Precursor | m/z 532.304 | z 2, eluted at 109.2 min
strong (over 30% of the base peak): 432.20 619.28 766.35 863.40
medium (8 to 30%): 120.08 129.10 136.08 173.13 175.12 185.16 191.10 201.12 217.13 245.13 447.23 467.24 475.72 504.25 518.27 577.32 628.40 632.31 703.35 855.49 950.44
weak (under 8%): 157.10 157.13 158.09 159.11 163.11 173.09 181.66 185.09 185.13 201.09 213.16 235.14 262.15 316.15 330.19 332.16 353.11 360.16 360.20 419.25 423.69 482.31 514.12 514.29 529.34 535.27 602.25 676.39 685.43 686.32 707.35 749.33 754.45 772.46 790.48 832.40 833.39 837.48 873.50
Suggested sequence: KTVSIVGSTTA (prob. 90%)
Modifications: none | Chemical formula: C45H82N12O17 | Matched intensity: 9% | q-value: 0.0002 | Protein: Large ribosomal subunit protein bL27 (rpmA, P9WHB3) | Protein positions: 76-86 | Measured neutral mass: 1062.593 Da | Order taken from the database: K1-I5, T10-A11
Interpreted peaks: 191.10 -> y2; 855.49 -> b9-H2O; 628.40 -> b6; 529.34 -> b5; 685.43 -> b7; 873.50 -> b9; 772.46 -> b8; 535.27 -> y6; 173.09 -> y2-H2O; 754.45 -> b8-H2O
Looks chimeric with: ISPFDNQSR [z=2] - 175.12 -> y1; 201.12 -> b2; 262.15 -> y2; 504.25 -> y4; 619.28 -> y5; 766.35 -> y6; 863.40 -> y7; 950.44 -> y8

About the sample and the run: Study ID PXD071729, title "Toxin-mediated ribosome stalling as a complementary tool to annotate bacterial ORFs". Sample species: Mycobacterium tuberculosis H37Rv. Protease used: trypsin. Measured on Orbitrap Eclipse.